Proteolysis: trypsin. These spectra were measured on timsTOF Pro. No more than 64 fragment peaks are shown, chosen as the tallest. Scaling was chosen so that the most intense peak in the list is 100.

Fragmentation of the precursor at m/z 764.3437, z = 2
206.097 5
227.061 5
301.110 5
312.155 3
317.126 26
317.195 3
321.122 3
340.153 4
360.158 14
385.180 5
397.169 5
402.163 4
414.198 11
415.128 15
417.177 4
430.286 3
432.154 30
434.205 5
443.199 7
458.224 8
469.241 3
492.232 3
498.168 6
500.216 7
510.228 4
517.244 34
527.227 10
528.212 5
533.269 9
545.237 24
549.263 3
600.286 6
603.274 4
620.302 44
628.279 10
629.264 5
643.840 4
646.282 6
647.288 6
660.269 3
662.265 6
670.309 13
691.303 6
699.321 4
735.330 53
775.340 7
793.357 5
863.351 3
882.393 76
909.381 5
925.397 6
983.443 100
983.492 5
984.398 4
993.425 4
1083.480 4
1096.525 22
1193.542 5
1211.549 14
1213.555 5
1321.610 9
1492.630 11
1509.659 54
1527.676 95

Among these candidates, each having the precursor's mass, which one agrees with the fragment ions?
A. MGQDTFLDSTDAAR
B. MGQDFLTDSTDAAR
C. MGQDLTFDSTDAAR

Result: C, MGQDLTFDSTDAAR.

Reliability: 99%
Peak annotations: 317.126 b3; 317.195 y3; 414.198 GQDL internal; 415.128 b4-NH3; 432.154 b4; 458.224 QDLT internal; 492.232 y9^2; 517.244 a5; 527.227 b5-H2O; 528.212 b5-NH3; 533.269 y5; 545.237 b5; 603.274 y6-NH3; 620.302 y6; 628.279 b6-H2O; 629.264 b6-NH3; 646.282 b6; 670.309 y12^2; 735.330 y7; 775.340 b7-H2O; 793.357 b7; 882.393 y8; 983.443 y9; 1096.525 y10; 1193.542 y11-H2O; 1211.549 y11; 1321.610 y12-H2O; 1527.676 prec